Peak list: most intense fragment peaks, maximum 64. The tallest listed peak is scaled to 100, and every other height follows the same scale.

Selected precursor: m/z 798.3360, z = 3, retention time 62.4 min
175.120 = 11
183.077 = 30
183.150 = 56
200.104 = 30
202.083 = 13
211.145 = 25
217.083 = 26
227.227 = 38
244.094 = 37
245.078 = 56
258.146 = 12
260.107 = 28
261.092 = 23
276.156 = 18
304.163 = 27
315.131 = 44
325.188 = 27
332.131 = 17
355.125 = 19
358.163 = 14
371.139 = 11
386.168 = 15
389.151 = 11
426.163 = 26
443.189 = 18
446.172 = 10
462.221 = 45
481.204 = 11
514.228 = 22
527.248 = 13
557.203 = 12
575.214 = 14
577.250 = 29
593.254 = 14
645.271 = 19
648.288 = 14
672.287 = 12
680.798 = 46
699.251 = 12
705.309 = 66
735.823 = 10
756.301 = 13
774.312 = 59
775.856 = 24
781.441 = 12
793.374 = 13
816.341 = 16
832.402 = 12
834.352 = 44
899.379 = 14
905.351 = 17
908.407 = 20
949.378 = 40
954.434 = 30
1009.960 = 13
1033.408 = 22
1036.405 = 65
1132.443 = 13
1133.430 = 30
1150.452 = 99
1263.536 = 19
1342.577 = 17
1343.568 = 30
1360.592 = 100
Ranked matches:
  AQDGAAMEMQPLNSDEGADGEEK (prob. 0.99)
PTMs: none | Elemental formula: C94H149N27O42S2 | Monoisotopic mass: 2391.9795 Da | Mass error: +2.8 ppm | Explained intensity: 81% | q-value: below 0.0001 | Protein: Plasma membrane calcium-transporting ATPase 1 isoform X1 (atp2b1a, A0AC58J5Q6) | Protein positions: 327-349 | Protein's organism: Danio rerio | Order not shown by the fragments: A1-Q2, G4-A5, G20-E21, E22-K23
Peak identities: 276.16 y(2)+; 462.22 y(4)+; 577.25 y(5)+; 648.29 y(6)+; 705.31 y(7)+; 834.35 y(8)+; 949.38 y(9)+; 1036.41 y(10)+; 1150.45 y(11)+; 1263.54 y(12)+; 1360.59 y(13)+; 680.80 y(13)++; 200.10 b(2)+; 315.13 b(3)+; 443.19 b(5)+; 514.23 b(6)+; 645.27 b(7)+; 774.31 b(8)+; 905.35 b(9)+; 1033.41 b(10)+; 258.15 y(2)-H2O+; 816.34 y(8)-H2O+; 1132.44 y(11)-H2O+; 1133.43 y(11)-NH3+; 1342.58 y(13)-H2O+; 1343.57 y(13)-NH3+; 672.29 y(13)-NH3++; 735.82 y(14)-H2O++; 183.08 b(2)-NH3+; 355.13 b(4)-NH3+; 426.16 b(5)-NH3+; 756.30 b(8)-H2O+; 183.15 PL-CO internal; 202.08 NS internal; 211.15 PL internal; 217.08 DE-CO internal; 244.09 QD internal; 245.08 DE internal; 260.11 MQ internal; 261.09 ME internal; 325.19 PLN internal; 332.13 AME internal; 371.14 EMQ-H2O internal; 389.15 EMQ internal; 527.25 PLNSD internal

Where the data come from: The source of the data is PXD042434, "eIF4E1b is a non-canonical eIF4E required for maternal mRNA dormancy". Taxonomy: Danio rerio. Enzymatic digestion was performed using trypsin. The technique used to fragment the peptides was HCD.